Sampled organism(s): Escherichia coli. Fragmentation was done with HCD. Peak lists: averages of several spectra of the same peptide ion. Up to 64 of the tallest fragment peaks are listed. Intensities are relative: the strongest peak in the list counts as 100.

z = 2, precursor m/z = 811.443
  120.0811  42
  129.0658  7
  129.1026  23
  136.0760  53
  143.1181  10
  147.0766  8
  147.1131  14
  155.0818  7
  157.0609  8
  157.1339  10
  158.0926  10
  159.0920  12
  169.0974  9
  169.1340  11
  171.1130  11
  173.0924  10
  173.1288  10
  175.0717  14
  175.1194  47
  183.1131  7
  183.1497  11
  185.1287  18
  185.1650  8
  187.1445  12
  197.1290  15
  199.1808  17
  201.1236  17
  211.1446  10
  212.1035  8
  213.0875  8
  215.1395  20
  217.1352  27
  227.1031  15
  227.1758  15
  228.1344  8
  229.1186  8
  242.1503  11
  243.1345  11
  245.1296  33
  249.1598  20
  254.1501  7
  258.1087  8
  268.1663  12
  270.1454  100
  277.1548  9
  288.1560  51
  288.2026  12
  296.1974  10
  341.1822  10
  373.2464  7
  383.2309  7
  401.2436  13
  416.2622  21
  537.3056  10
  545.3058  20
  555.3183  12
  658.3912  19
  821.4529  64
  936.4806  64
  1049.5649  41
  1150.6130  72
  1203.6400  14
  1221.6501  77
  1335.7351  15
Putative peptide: SSLLATLDYLEQLR
Match probability: 0.99
Chemical formula: C72H120N18O24
Theoretical neutral mass: 1620.8723 Da
Share of listed intensity explained: 74%
Order not fixed by the main ion series: none
Annotation: immonium Y (136.0760), a2 (147.0766), int. AT-H2O (155.0818), b2-H2O (157.0609), int. LA-CO (157.1339), y1-NH3 (158.0926), int. AT (173.0924), int. SL-CO (173.1288), b2 (175.0717), y1 (175.1194), int. SL-H2O (183.1131), int. LA (185.1287), int. TL-CO (187.1445), int. TL-H2O (197.1290), int. LL-CO (199.1808), int. SL (201.1236), int. TL (215.1395), int. LL (227.1758), int. LD (229.1186), int. QL (242.1503), int. LE (243.1345), int. YL-CO (249.1598), int. EQ (258.1087), b3-H2O (270.1454), int. YL (277.1548), b3 (288.1560), y2 (288.2026), a4 (373.2464), b4-H2O (383.2309), b4 (401.2436), y3 (416.2622), y4 (545.3058), b6-H2O (555.3183), y5 (658.3912), y6 (821.4529), y7 (936.4806), y8 (1049.5649), y9 (1150.6130), y10-H2O (1203.6400), y10 (1221.6501)